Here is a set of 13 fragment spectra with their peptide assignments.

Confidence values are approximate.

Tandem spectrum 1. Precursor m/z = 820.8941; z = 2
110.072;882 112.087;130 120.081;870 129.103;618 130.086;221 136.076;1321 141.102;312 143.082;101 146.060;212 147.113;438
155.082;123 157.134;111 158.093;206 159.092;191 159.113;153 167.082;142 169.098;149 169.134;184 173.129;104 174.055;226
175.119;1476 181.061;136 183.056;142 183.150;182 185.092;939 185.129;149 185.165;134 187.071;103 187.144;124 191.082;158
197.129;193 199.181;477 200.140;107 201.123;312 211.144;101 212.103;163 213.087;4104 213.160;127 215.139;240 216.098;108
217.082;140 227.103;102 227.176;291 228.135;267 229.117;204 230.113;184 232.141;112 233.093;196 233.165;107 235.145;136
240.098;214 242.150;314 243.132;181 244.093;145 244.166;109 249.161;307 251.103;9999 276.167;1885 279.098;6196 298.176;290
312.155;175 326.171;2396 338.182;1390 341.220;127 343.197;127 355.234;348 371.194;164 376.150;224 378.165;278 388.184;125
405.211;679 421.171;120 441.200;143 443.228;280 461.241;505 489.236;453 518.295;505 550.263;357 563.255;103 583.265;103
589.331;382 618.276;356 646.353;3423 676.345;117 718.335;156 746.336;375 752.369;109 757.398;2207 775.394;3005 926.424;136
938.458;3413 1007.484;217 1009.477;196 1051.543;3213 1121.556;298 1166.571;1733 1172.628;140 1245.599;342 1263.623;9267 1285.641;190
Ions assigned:
y1 +R	175.119
y2 +T	276.167
y3 +E	405.211
y4 +I	518.295
y5 +A	589.331
y6 +G	646.353
y7 +E	775.394
y8 +Y	938.458
y9 +L	1051.543
y10 +D	1166.571
y11 +P	1263.623
b2 +DY	279.098
b3 +V	378.165
y1-NH3	158.093
y3-NH3	388.184
a2	251.103
int(AI-CO)	157.134
int(VP-CO)	169.134
int(PD-CO)	185.092
int(AI)	185.129
int(EG)	187.071
int(VP)	197.129
int(DL-CO)	201.123
int(PD)	213.087
int(IE-CO)	215.139
int(DL)	229.117
int(GAI)	242.150
int(IE)	243.132
int(VPD)	312.155
int(PDL)	326.171
int(EGAI)	371.194
int(YEGA)	421.171
int(PDLY)	489.236
int(PDLYE)	618.276
imm(R-NH3)	112.087
imm(Y)	136.076
Likeliest peptide: DYVPDLYEGAIETR - 0.99
Precursor neutral mass: 1639.774 Da
Residues whose order the peaks leave open: D1-Y2

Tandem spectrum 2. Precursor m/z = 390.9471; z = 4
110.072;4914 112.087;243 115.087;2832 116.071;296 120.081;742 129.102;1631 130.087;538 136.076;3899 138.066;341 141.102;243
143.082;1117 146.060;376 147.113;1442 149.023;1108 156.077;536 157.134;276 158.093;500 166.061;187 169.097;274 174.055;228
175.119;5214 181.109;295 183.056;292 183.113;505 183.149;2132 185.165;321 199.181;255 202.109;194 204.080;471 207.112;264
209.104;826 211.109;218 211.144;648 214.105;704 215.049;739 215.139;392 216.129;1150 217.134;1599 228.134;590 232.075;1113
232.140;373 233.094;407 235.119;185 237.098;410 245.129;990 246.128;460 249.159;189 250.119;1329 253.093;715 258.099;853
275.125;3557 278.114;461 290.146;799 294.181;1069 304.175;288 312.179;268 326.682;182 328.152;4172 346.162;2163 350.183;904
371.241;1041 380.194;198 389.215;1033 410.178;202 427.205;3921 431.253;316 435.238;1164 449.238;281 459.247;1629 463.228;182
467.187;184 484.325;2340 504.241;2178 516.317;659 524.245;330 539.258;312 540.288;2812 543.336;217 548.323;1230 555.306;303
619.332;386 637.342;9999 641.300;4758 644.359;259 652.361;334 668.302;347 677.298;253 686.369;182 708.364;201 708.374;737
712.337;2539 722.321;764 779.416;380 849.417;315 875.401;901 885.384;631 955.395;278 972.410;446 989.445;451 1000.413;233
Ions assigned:
y1 +R	175.119
y2 +D	290.146
y3 +V	389.215
y4 +D	504.241
y5 +H	641.300
y6 +A	712.337
y7 +Y	875.401
y8 +N	989.445
b2 +HH	275.125
b2++	138.066
b3 +A	346.162
b4 +L	459.247
b6 +LN	686.369
y1-NH3	158.093
y8-NH3	972.410
b3-H2O	328.152
a4	431.253
int(HDVD)	467.187
imm(H)	110.072
imm(R-NH3)	112.087
imm(Y)	136.076
Likeliest peptide: HHALLNYAHDVDR - 0.99
Precursor neutral mass: 1559.759 Da
Residues whose order the peaks leave open: none

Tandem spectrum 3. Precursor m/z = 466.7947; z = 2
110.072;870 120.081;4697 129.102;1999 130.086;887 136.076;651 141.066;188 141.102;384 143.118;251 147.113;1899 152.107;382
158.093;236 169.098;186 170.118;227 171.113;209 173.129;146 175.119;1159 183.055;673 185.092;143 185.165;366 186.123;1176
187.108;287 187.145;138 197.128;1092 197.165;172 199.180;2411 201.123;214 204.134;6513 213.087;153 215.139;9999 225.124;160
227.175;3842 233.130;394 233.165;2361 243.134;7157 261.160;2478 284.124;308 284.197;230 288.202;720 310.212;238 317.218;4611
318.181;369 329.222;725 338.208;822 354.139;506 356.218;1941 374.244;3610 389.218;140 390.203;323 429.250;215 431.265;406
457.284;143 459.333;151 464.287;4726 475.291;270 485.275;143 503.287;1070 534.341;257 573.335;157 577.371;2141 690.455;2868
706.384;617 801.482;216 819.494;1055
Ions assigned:
y1 +K	147.113
y2 +G	204.134
y3 +I	317.218
y4 +F	464.287
y5 +I	577.371
y6 +I	690.455
y7 +E	819.494
b2 +LE	243.134
b3 +I	356.218
y1-H2O	129.102
y1-NH3	130.086
y2-H2O	186.123
y2-NH3	187.108
y7-H2O	801.482
b2-H2O	225.124
b3-H2O	338.208
a2	215.139
int(IG-CO)	143.118
int(IG)	171.113
int(II-CO)	199.180
int(II)	227.175
int(IF-CO)	233.165
int(IF)	261.160
int(FIG)	318.181
int(IIF)	374.244
int(IFIG)	431.265
int(EIIF)	503.287
imm(F)	120.081
Likeliest peptide: LEIIFIGK - 0.99
Precursor neutral mass: 931.575 Da
Residues whose order the peaks leave open: none

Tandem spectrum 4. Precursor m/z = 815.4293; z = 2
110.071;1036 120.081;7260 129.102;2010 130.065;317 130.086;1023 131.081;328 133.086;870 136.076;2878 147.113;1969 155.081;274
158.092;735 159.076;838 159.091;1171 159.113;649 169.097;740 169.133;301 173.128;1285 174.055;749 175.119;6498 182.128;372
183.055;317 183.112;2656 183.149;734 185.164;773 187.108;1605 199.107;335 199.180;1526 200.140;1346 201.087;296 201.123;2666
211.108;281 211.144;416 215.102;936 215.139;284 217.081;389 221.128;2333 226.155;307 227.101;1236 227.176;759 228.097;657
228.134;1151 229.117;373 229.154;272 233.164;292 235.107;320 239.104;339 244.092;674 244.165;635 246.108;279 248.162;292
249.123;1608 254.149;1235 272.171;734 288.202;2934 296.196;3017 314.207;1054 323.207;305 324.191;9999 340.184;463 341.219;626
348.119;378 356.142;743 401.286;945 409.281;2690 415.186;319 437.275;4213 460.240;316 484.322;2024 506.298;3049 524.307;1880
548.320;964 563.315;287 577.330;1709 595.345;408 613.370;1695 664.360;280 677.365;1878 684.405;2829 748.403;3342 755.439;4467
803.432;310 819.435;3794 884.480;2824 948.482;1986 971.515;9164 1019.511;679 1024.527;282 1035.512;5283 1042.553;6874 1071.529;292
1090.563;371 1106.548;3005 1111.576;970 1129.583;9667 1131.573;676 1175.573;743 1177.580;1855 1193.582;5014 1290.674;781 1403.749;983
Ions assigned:
y1 +R	175.119
y2 +L	288.202
y3 +I	401.286
y4 +M[+15.9949]	548.320
y5 +E	677.365
y6 +A	748.403
y7 +A	819.435
y8 +E	948.482
y9 +S	1035.512
y10 +A	1106.548
y11 +S	1193.582
b2 +[-17.0265]-QV	211.108
b3 +L	324.191
b4 +L	437.275
b5 +S	524.307
b6 +A	595.345
y1-NH3	158.092
y4-CH4SO	484.322
y5-CH4SO	613.370
y6-CH4SO	684.405
y7-CH4SO	755.439
y8-CH4SO	884.480
y9-CH4SO	971.515
y10-CH4SO	1042.553
y11-CH4SO	1129.583
y11-H2O	1175.573
b5-H2O	506.298
b6-H2O	577.330
b7-H2O	664.360
a2	183.112
a3	296.196
a4	409.281
int(SAS-H2O)	228.097
int(SAS)	246.108
int(LLS)	314.207
int(AEM[+15.9949])	348.119
Likeliest peptide: [-17.0265]-QVLLSASEAAEM[+15.9949]ILR - 0.99
Precursor neutral mass: 1628.844 Da
Residues whose order the peaks leave open: Q1-V2

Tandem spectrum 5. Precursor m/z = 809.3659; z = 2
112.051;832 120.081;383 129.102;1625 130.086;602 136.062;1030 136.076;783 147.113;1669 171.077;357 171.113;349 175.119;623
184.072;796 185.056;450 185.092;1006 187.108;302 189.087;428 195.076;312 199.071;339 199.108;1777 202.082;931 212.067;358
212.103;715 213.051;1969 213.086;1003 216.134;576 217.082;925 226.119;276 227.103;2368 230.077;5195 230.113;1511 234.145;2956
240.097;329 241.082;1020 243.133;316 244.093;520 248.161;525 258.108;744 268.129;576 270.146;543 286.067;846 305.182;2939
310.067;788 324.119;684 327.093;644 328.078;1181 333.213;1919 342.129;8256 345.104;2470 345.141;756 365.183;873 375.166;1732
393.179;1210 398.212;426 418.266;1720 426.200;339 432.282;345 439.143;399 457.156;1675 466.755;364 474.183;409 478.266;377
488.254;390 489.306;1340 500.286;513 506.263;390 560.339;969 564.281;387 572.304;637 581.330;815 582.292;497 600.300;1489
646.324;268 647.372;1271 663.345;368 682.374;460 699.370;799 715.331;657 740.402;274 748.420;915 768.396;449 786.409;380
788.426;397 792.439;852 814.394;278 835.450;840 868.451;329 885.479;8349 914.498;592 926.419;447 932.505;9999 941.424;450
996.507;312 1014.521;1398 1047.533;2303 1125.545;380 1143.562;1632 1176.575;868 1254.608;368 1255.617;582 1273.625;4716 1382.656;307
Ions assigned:
y1 +K	147.113
y2 +S	234.145
y3 +V	333.213
y4 +V	432.282
y5 +G	489.306
y6 +A	560.339
y7 +S	647.372
y8 +T	748.420
y9 +S	835.450
y10 +P	932.505
y10++	466.755
y11 +D	1047.533
y12 +E	1176.575
y13 +P	1273.625
b2 +ND	230.077
b3 +D	345.104
y1-H2O	129.102
y1-NH3	130.086
y2-H2O	216.134
y10-H2O	914.498
y13-H2O	1255.617
b2-H2O	212.067
b2-NH3	213.051
b3-H2O	327.093
b3-NH3	328.078
a2	202.082
int(DPE-H2O)	324.119
int(DPE)	342.129
int(DDPE)	457.156
Likeliest peptide: NDDPEDPSTSAGVVSK - 0.99
Precursor neutral mass: 1616.717 Da
Residues whose order the peaks leave open: N1-D2

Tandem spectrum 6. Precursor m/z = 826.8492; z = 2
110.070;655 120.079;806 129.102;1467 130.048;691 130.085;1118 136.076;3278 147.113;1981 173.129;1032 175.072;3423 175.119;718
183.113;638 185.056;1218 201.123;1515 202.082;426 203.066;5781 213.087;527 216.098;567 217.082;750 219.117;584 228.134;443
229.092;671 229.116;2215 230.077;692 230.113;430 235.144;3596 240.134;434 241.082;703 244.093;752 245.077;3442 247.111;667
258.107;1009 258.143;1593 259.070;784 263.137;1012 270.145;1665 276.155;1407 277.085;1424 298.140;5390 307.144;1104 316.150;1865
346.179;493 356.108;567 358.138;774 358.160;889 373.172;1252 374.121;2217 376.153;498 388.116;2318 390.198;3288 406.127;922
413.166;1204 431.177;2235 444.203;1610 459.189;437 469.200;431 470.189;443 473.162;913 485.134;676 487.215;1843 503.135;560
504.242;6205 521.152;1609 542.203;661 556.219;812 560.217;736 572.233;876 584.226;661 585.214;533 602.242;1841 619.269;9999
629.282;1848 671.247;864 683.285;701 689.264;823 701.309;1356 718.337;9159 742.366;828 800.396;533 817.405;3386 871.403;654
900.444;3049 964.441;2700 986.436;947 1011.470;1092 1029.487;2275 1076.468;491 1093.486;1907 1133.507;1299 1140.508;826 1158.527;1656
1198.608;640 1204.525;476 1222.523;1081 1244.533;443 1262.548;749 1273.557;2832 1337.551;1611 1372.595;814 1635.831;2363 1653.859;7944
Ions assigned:
y1 +K	147.113
y2 +E	276.155
y3 +N	390.198
y4 +N	504.242
y5 +D	619.269
y6 +V	718.337
y7 +V	817.405
y8 +M[+15.9949]	964.441
y9 +E	1093.486
y10 +E	1222.523
y11 +D	1337.551
b2 +DS	203.066
b3 +L	316.150
b4 +D	431.177
b5 +E	560.217
b6 +E	689.264
y1-H2O	129.102
y1-NH3	130.085
y2-H2O	258.143
y3-NH3	373.172
y4-NH3	487.215
y5-NH3	602.242
y6-NH3	701.309
y8-CH4SO	900.444
y9-CH4SO	1029.487
y10-CH4SO	1158.527
y10-H2O	1204.525
y11-CH4SO	1273.557
b2-H2O	185.056
b3-H2O	298.140
b4-H2O	413.166
b6-H2O	671.247
a2	175.072
int(SL-CO)	173.129
int(SL-H2O)	183.113
int(SL)	201.123
int(DN-CO)	202.082
int(NE-CO)	216.098
int(DE-CO)	217.082
int(M[+15.9949]V-CO)	219.117
int(NN)	229.092
int(LD)	229.116
int(DN)	230.077
int(NE)	244.093
int(DE)	245.077
int(M[+15.9949]V)	247.111
int(EM[+15.9949])	277.085
int(M[+15.9949]VV)	346.179
int(DEE-H2O)	356.108
int(NNE)	358.138
int(LDE)	358.160
int(DEE)	374.121
int(EM[+15.9949]V)	376.153
int(EEM[+15.9949]-H2O)	388.116
int(EEM[+15.9949])	406.127
int(DNNE)	473.162
int(DEEM[+15.9949])	521.152
Likeliest peptide: DSLDEEM[+15.9949]VVDNNEK - 0.99
Precursor neutral mass: 1651.684 Da
Residues whose order the peaks leave open: D1-S2

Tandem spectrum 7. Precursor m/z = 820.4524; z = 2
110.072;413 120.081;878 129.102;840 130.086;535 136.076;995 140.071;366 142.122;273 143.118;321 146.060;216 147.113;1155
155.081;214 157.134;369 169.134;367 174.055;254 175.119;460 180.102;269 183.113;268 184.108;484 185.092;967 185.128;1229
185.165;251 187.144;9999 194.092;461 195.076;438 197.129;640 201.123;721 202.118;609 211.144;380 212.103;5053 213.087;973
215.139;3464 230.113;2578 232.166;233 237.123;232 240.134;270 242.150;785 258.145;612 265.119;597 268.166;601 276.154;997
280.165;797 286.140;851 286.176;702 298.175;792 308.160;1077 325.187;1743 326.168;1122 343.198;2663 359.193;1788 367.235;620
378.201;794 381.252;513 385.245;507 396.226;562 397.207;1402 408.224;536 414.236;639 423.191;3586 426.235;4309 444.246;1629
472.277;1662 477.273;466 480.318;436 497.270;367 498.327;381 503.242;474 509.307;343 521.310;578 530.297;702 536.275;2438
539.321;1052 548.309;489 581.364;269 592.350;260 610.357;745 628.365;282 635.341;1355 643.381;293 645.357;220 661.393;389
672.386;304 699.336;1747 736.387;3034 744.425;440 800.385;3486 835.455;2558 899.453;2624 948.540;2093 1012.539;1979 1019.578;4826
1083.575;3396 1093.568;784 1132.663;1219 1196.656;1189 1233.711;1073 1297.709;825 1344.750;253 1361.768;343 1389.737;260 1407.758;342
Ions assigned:
y1 +K	147.113
y2 +E	276.154
y3 +M[+15.9949]	423.191
y4 +L	536.275
y5 +Y	699.336
y6 +T	800.385
y7 +V	899.453
y8 +L	1012.539
y9 +A	1083.575
y10 +I	1196.656
y11 +T	1297.709
b2 +TI	215.139
b3 +Q	343.198
b4 +T	444.246
b6 +IA	628.365
y1-H2O	129.102
y1-NH3	130.086
y2-H2O	258.145
y3-CH4SO	359.193
y4-CH4SO	472.277
y5-CH4SO	635.341
y6-CH4SO	736.387
y7-CH4SO	835.455
y8-CH4SO	948.540
y9-CH4SO	1019.578
y10-CH4SO	1132.663
y11-CH4SO	1233.711
y12-CH4SO	1361.768
y12-H2O	1407.758
b2-H2O	197.129
b3-H2O	325.187
b3-NH3	326.168
b4-H2O	426.235
b5-H2O	539.321
b6-H2O	610.357
a2	187.144
int(IA-CO)	157.134
int(VT-H2O)	183.113
int(IA)	185.128
int(VT)	201.123
int(QT-CO)	202.118
int(QT-H2O)	212.103
int(QT)	230.113
int(TY-CO)	237.123
int(IQ)	242.150
int(TY)	265.119
int(TIA-H2O)	268.166
int(TIA)	286.176
int(TYL)	378.201
int(ALVT)	385.245
int(QTIA)	414.236
int(LVTY)	477.273
imm(Y)	136.076
Likeliest peptide: TIQTIALVTYLM[+15.9949]EK - 0.99
Precursor neutral mass: 1638.890 Da
Residues whose order the peaks leave open: T1-I2

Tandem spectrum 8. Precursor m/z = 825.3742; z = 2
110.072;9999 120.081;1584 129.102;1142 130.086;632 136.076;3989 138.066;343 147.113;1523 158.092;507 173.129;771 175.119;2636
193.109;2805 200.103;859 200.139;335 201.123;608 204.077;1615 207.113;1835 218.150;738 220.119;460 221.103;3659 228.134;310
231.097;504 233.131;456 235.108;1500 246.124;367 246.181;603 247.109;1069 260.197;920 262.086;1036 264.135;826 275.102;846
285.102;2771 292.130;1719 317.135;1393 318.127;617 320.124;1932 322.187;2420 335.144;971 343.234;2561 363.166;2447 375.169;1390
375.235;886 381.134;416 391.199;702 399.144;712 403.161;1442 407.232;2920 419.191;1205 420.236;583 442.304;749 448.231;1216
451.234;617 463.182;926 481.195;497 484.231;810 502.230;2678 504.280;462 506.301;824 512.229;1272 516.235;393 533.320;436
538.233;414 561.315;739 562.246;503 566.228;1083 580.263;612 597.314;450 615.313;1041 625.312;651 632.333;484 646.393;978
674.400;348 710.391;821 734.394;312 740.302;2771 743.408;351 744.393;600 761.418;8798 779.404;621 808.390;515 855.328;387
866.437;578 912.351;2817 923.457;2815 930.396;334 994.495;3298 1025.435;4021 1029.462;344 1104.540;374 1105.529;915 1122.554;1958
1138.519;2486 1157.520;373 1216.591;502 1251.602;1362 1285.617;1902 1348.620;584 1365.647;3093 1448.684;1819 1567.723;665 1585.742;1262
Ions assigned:
y1 +R	175.119
y2 +F	322.187
y3 +E	451.234
y5 +C[+57.0215]E	740.302
y6 +D	855.328
y7 +G	912.351
y8 +L	1025.435
y9 +I	1138.519
y10 +L	1251.602
y11 +N	1365.647
b2 +HM[+15.9949]	285.102
b3 +N	399.144
b4 +L	512.229
b5 +I	625.312
y1-NH3	158.092
y11-NH3	1348.620
y12-CH4SO	1448.684
b2-CH4SO	221.103
b3-CH4SO	335.144
b3-H2O	381.134
b4-CH4SO	448.231
b5-CH4SO	561.315
b6-CH4SO	674.400
a4	484.231
a5	597.314
int(M[+15.9949]NL)	375.169
imm(H)	110.072
imm(F)	120.081
Likeliest peptide: HM[+15.9949]NLILGDC[+57.0215]EEFR - 0.99
Precursor neutral mass: 1648.734 Da
Residues whose order the peaks leave open: H1-M2, C9-E10

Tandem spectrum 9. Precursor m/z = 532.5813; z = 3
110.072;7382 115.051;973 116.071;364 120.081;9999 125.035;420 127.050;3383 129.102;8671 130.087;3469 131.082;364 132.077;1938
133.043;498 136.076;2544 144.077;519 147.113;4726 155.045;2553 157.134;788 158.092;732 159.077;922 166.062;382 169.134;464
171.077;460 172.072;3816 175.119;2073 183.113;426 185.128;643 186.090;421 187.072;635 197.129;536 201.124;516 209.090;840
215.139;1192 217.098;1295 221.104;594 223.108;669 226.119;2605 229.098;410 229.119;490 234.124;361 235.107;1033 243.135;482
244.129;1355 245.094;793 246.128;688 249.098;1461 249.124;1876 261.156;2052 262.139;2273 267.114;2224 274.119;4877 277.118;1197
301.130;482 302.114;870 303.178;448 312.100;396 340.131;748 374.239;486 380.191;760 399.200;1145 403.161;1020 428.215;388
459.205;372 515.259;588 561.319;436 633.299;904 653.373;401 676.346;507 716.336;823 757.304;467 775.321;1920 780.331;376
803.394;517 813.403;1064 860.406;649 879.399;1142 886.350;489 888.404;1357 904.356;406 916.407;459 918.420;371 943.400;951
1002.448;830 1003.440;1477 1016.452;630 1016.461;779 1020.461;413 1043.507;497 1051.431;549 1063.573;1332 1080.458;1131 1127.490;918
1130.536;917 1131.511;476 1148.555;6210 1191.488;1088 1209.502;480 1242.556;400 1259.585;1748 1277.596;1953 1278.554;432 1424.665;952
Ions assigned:
y1 +K	147.113
y2 +N	261.156
y2++	131.082
y3 +L	374.239
y10	1148.555
y11 +E	1277.596
y12 +F	1424.665
b2 +GN	172.072
y1-H2O	129.102
y1-NH3	130.087
y2-NH3	244.129
y9-H2O	1043.507
y10-H2O	1130.536
y11-H2O	1259.585
b2-NH3	155.045
b3-H2O	301.130
b3-NH3	302.114
a2	144.077
imm(F)	120.081
Likeliest peptide: GNFESGTDREELNK - 0.90
Precursor neutral mass: 1594.722 Da
Residues whose order the peaks leave open: G1-N2, S5-E11

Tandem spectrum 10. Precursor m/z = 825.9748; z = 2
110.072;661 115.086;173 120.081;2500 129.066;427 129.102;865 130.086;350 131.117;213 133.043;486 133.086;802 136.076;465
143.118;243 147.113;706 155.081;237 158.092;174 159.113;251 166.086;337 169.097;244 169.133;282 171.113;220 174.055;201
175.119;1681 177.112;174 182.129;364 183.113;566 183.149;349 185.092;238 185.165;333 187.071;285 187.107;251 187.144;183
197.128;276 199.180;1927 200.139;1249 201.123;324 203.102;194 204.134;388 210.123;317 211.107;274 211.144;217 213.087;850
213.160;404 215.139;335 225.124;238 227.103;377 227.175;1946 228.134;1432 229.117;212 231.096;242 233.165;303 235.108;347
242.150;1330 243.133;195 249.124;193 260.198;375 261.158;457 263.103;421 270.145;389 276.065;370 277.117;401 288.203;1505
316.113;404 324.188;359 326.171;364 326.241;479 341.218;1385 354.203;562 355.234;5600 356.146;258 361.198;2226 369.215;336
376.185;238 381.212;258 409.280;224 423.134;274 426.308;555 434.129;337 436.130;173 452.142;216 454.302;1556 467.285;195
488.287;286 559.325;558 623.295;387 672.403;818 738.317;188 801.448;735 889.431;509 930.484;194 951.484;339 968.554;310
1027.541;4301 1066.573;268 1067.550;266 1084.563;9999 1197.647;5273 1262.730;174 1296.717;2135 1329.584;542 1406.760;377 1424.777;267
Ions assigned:
y1 +R	175.119
y2 +L	288.203
y4 +AE	488.287
y5 +A	559.325
y6 +L	672.403
y7 +E	801.448
y8 +E	930.484
y9 +P	1027.541
y10 +G	1084.563
y11 +I	1197.647
y12 +V	1296.717
y13 +Q	1424.777
b2 +LL	227.175
b3 +Q	355.234
b4 +V	454.302
y1-NH3	158.092
y13-H2O	1406.760
a2	199.180
a4	426.308
int(IG-CO)	143.118
int(GP)	155.081
int(IG)	171.113
int(VI-CO)	185.165
int(QV-CO)	200.139
int(VI)	213.160
int(EL-CO)	215.139
int(EL-H2O)	225.124
int(PE)	227.103
int(QV)	228.134
int(LQ)	242.150
int(EL)	243.133
int(LQV)	341.218
int(PEE)	356.146
Likeliest peptide: LLQVIGPEELAAELR - 0.99
Precursor neutral mass: 1649.935 Da
Residues whose order the peaks leave open: A12-E13

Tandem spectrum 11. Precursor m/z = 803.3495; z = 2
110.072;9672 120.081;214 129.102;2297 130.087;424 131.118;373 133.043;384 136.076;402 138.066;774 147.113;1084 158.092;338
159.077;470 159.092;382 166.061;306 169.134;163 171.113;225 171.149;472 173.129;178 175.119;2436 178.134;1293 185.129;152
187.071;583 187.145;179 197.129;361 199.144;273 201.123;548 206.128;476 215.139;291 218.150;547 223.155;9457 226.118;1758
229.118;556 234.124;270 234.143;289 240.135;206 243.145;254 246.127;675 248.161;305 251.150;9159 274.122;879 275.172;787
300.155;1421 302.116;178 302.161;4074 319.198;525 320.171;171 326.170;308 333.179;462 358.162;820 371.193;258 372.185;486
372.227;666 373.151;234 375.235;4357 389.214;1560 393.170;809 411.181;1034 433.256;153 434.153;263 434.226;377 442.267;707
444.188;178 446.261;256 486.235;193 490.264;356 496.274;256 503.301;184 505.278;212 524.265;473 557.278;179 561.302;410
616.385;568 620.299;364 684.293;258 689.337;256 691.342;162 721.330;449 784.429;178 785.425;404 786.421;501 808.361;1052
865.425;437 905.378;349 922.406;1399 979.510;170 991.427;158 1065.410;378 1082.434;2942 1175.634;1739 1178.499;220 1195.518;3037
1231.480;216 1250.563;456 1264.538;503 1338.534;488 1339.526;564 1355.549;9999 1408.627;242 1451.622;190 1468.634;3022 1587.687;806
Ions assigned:
y1 +R	175.119
y3 +SL	375.235
y4 +D	490.264
y5 +A	561.302
y6 +C[+57.0215]	721.330
y7 +S	808.361
y8 +N	922.406
y9 +C[+57.0215]	1082.434
y10 +L	1195.518
y11 +C[+57.0215]	1355.549
y12 +L	1468.634
b2 +HL	251.150
b3 +C[+57.0215]	411.181
b4 +L	524.265
b5 +C[+57.0215]	684.293
y1-NH3	158.092
y8-NH3	905.378
y9-NH3	1065.410
y10-NH3	1178.499
y11-NH3	1338.534
b3-H2O	393.170
a2	223.155
a4	496.274
int(AD-CO)	159.077
int(SL-CO)	173.129
int(AD)	187.071
int(SL)	201.123
int(LC[+57.0215]-CO)	246.127
int(LC[+57.0215])	274.122
int(C[+57.0215]LC[+57.0215])	434.153
imm(H)	110.072
imm(C(cam))	133.043
y11-NH3 iso1	1339.526
Likeliest peptide: HLC[+57.0215]LC[+57.0215]NSC[+57.0215]ADSLR - 0.99
Precursor neutral mass: 1604.684 Da
Residues whose order the peaks leave open: S11-L12

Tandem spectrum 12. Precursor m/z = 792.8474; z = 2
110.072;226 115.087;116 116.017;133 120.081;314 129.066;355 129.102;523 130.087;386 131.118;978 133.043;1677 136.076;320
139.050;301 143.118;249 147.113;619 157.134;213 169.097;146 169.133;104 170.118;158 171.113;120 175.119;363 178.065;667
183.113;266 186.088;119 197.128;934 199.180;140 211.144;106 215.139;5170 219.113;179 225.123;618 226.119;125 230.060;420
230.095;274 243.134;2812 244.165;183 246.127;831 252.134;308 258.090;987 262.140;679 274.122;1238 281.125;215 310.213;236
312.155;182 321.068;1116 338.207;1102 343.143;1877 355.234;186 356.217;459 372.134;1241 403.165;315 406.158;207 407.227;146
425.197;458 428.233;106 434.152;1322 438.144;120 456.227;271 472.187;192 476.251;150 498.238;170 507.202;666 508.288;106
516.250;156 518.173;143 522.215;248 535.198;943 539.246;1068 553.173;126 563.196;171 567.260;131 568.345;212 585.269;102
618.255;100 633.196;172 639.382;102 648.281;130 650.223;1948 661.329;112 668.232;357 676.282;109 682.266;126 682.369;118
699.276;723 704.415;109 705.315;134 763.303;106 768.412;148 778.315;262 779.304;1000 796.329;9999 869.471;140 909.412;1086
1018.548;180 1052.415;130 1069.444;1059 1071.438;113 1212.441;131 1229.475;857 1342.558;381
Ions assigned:
y1 +K	147.113
y2 +D	262.140
y4 +NY	539.246
y5 +C[+57.0215]	699.276
y6 +P	796.329
y7 +I	909.412
y8 +C[+57.0215]	1069.444
y9 +C[+57.0215]	1229.475
y10 +L	1342.558
b2 +EI	243.134
b3 +L	356.217
b4 +C[+57.0215]	516.250
b5 +C[+57.0215]	676.282
y1-H2O	129.102
y1-NH3	130.087
y4-NH3	522.215
y6-H2O	778.315
y6-NH3	779.304
y8-NH3	1052.415
y9-NH3	1212.441
b2-H2O	225.123
b3-H2O	338.207
b4-H2O	498.238
a2	215.139
a5	648.281
int(IP)	211.144
int(PC[+57.0215]-CO)	230.095
int(LC[+57.0215]-CO)	246.127
int(PC[+57.0215])	258.090
int(LC[+57.0215])	274.122
int(C[+57.0215]C[+57.0215])	321.068
int(PC[+57.0215]N)	372.134
int(LC[+57.0215]C[+57.0215])	434.152
int(C[+57.0215]NY)	438.144
int(PC[+57.0215]NY)	535.198
int(C[+57.0215]NYD)	553.173
int(PC[+57.0215]NYD)	650.223
imm(C(cam))	133.043
imm(Y)	136.076
Likeliest peptide: EILC[+57.0215]C[+57.0215]IPC[+57.0215]NYDK - 0.99
Precursor neutral mass: 1583.680 Da
Residues whose order the peaks leave open: E1-I2, N9-Y10

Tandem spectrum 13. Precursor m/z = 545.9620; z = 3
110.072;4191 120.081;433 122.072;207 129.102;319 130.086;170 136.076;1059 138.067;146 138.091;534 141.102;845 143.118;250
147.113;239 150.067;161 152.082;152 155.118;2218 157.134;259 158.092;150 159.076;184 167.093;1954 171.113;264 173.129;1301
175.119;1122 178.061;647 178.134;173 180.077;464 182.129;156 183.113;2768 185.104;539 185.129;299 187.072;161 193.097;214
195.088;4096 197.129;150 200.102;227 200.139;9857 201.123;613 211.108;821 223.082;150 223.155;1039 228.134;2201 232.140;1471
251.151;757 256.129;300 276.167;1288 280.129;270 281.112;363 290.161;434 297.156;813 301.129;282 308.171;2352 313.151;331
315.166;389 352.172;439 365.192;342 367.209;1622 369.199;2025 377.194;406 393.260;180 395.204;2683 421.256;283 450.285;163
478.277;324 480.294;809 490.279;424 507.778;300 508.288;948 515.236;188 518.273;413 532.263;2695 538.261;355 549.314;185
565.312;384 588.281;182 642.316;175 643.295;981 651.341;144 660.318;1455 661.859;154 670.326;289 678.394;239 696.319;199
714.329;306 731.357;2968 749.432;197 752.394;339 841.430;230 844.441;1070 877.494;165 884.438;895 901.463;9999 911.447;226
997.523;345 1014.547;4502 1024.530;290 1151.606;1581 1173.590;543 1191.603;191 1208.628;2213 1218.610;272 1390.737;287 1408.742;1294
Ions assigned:
y1 +R	175.119
y2 +G	232.140
y3 +H	369.199
y3++	185.104
y4 +Y	532.263
y5 +Q	660.318
y6 +A	731.357
y7 +L	844.441
y8 +G	901.463
y9 +I	1014.547
y9++	507.778
y10 +H	1151.606
y11 +G	1208.628
y13 +SI	1408.742
b2 +NL	228.134
b3 +S	315.166
y1-NH3	158.092
y3-NH3	352.172
y4-NH3	515.236
y5-NH3	643.295
y6-NH3	714.329
y8-NH3	884.438
y9-NH3	997.523
y11-NH3	1191.603
y13-H2O	1390.737
b2-NH3	211.108
b3-H2O	297.156
a2	200.139
int(IG-CO)	143.118
int(LA-CO)	157.134
int(GH-CO)	167.093
int(IG)	171.113
int(LS-CO)	173.129
int(LS-H2O)	183.113
int(LA)	185.129
int(GH)	195.088
int(AQ)	200.102
int(LS)	201.123
int(HI-CO)	223.155
int(HI)	251.151
int(YH)	301.129
int(IGH)	308.171
int(GHIG)	365.192
int(SIGH)	395.204
int(IGHI)	421.256
imm(H)	110.072
imm(Y)	136.076
Likeliest peptide: NLSIGHIGLAQYHGR - 0.99
Precursor neutral mass: 1634.864 Da
Residues whose order the peaks leave open: N1-L2

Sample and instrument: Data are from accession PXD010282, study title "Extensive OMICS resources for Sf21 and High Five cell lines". The study's record names Spodoptera frugiperda and Trichoplusia ni. Proteolysis: trypsin. These are deconvoluted peaks, so an ion of higher charge, the precursor included, can appear at its 1+ m/z.